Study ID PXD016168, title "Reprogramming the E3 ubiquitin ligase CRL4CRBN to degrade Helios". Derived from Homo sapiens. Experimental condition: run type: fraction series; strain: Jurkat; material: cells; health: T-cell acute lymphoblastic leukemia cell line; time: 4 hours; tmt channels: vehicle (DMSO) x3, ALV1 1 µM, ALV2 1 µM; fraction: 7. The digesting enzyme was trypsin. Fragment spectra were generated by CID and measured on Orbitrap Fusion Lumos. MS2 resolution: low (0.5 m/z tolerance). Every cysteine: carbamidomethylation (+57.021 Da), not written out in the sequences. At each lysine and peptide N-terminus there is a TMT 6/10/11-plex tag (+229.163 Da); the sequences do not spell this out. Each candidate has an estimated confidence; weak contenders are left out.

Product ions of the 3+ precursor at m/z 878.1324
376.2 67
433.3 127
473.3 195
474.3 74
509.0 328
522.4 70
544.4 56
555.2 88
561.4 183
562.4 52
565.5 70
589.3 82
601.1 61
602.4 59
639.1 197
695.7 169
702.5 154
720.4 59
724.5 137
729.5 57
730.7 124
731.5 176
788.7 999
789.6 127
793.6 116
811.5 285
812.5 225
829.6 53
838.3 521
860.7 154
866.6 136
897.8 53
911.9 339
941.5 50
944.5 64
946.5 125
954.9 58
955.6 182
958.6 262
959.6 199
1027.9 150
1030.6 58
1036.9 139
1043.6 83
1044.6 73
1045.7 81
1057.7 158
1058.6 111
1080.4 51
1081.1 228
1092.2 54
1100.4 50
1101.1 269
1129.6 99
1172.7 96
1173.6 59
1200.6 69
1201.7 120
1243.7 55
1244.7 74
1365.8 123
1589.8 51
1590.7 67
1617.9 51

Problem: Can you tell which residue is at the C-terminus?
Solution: Lysine [K].

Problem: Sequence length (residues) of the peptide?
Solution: A total of 19 residues.

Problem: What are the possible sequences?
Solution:
- RGETNNDLFLADVFSYQGK - 99%

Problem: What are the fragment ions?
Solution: 376.2 (y1), 433.3 (y2), 509.0 (b7(2+)), 561.4 (y3), 562.4 (y3 isotope), 565.5 (b8(2+)), 639.1 (b9(2+)), 695.7 (b10(2+)), 724.5 (y4), 788.7 (b12(2+)), 811.5 (y5), 838.3 (b13(2+)), 866.6 (y13(2+)), 911.9 (b14(2+)), 941.5 (y6-NH3), 954.9 (b15(2+)), 958.6 (y6), 959.6 (y6 isotope), 1036.9 (b16(2+)), 1057.7 (y7), 1058.6 (y7 isotope), 1100.4 (b17(2+)), 1129.6 (b8), 1172.7 (y8), 1173.6 (y8 isotope), 1243.7 (y9)

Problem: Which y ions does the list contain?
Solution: y1, y2, y3, y4, y5, y6, y7, y8, y9 and y13.

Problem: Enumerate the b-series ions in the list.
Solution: b7, b8, b9, b10, b12, b13, b14, b15, b16 and b17.

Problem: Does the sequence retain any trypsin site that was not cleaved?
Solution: Missed cleavages: 1; C-terminal to R1.

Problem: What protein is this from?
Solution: Intraflagellar transport protein 122 homolog (IFT122, Q9HBG6), residues 687 to 705.